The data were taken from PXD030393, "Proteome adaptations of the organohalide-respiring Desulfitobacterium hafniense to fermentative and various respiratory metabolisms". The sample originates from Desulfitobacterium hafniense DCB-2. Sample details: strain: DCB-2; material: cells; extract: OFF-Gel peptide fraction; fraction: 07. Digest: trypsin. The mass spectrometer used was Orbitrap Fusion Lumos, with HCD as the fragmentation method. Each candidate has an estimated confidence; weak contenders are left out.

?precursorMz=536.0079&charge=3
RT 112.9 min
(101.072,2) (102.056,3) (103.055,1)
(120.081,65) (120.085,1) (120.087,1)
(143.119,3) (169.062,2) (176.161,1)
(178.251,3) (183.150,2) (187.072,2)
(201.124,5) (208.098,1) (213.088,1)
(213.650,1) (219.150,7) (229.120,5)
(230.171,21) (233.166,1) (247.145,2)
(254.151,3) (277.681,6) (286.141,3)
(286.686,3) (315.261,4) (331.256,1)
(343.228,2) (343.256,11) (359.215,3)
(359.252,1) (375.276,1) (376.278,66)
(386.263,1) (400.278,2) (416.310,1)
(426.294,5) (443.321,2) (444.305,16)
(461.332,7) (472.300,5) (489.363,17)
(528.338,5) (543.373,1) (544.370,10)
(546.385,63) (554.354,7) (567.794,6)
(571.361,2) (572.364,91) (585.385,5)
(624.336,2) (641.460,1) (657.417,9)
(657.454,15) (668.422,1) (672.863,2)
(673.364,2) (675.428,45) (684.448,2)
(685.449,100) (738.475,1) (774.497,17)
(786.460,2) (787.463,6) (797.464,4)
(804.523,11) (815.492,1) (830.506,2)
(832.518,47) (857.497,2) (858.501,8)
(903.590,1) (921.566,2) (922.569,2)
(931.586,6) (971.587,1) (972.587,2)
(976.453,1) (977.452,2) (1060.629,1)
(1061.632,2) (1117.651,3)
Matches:
1) [TMT6plex]-LTQLFVEGIK[TMT6plex], very strong, 99%
Mods: a TMT 6/10/11-plex tag on the N-terminus and a TMT 6/10/11-plex tag on K10; Calculated mass: 1604.9907 Da; Precursor mass error: +6.9 ppm; Matched intensity: 86%; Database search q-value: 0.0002; Protein: cysteine desulfurase (Dhaf_3910, B8FSD7); Location: 272-281; Species: Desulfitobacterium hafniense; Order not shown by the fragments: none
Labelled peaks:
ion	m/z
y1 +K[TMT6plex]	376.278
y2 +I	489.363
y3 +G	546.385
y4 +E	675.428
y5 +V	774.497
y6 +F	921.566
b1 +[TMT6plex]-L	343.256
b2 +T	444.305
b3 +Q	572.364
b4 +L	685.449
b5 +F	832.518
b6 +V	931.586
b7 +E	1060.629
b8 +G	1117.651
y1-NH3	359.252
y4-H2O	657.417
b2-H2O	426.294
b3-H2O	554.354
b4-NH3	668.422
b5-NH3	815.492
a1	315.261
a2	416.310
a3	544.370
a4	657.454
a5	804.523
a6	903.590
int(EG-H2O)	169.062
int(EG)	187.072
int(VE-CO)	201.124
int(FV-CO)	219.150
int(VE)	229.120
int(FV)	247.145
int(VEG)	286.141
imm Q	101.072
imm E	102.056
imm F	120.081
tag ion	230.171
y6 isotope	922.569
b7 isotope	1061.632